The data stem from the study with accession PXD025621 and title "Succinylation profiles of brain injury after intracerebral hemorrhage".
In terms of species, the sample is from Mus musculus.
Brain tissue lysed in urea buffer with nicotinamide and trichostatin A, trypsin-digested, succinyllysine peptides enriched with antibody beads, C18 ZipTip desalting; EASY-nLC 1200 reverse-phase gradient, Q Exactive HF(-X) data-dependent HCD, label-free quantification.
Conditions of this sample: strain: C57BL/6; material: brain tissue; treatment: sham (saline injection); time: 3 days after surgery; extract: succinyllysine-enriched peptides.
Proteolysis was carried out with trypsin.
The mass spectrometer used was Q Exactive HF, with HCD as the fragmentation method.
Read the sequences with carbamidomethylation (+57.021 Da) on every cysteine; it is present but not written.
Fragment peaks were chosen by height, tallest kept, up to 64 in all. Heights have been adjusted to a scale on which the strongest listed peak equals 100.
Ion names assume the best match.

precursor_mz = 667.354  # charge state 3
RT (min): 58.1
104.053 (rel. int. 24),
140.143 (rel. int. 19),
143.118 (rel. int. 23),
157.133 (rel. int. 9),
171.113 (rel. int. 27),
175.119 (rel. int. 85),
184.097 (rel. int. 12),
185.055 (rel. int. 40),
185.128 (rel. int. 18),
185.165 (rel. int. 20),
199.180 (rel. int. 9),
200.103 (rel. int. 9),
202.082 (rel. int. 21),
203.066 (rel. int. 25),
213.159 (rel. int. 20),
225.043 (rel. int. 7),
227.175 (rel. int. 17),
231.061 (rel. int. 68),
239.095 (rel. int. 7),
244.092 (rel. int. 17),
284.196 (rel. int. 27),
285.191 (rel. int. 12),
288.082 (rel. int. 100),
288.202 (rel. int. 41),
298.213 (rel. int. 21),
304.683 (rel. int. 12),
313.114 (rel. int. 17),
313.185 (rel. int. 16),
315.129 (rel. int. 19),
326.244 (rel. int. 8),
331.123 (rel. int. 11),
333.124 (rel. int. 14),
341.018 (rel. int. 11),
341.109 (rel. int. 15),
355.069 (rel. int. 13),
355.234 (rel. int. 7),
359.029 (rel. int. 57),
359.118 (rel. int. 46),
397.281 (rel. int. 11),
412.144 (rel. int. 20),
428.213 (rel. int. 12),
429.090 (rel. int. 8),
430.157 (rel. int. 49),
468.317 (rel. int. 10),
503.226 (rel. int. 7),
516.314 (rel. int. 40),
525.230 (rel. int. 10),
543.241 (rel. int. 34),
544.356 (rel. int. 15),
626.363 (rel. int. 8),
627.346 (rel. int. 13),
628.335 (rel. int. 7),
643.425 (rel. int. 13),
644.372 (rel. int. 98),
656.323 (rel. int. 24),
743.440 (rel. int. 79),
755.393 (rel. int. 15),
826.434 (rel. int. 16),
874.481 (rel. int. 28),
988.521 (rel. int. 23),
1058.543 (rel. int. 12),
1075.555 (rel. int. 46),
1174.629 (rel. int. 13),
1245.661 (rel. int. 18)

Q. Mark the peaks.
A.
  288.082 b3
  644.372 y4
  175.119 y1
  743.440 y5
  231.061 b2
  430.157 b5
  359.118 b4
  1075.555 y8
  288.202 y2
  516.314 y3
  543.241 b6
  874.481 y6
  171.113 internal VA
  284.196 internal LVA
  203.066 a2
  104.053 immonium M
  656.323 b7
  988.521 y7
  143.118 internal VA-CO
  202.082 internal SN
  298.213 internal AIL
  412.144 b5-H2O
  213.159 internal LV
  185.165 internal LV-CO
  315.129 internal DGAA
  185.128 internal AI
  1245.661 y10
  227.175 internal IL
  244.092 internal DGA
  313.185 internal GAAI
  826.434 b9
  341.109 b4-H2O
  755.393 b8
  333.124 internal SNM
  1174.629 y9
  627.346 y4-NH3
  331.123 a4
  397.281 internal AILV
  525.230 b6-H2O
  157.133 internal AI-CO
  200.103 internal GAA
  199.180 internal IL-CO
  626.363 y4-H2O
  326.244 internal ILV

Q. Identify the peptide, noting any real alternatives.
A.
* DDGAAILVAVSNMVQK[+100.0160]IR (confidence 99%)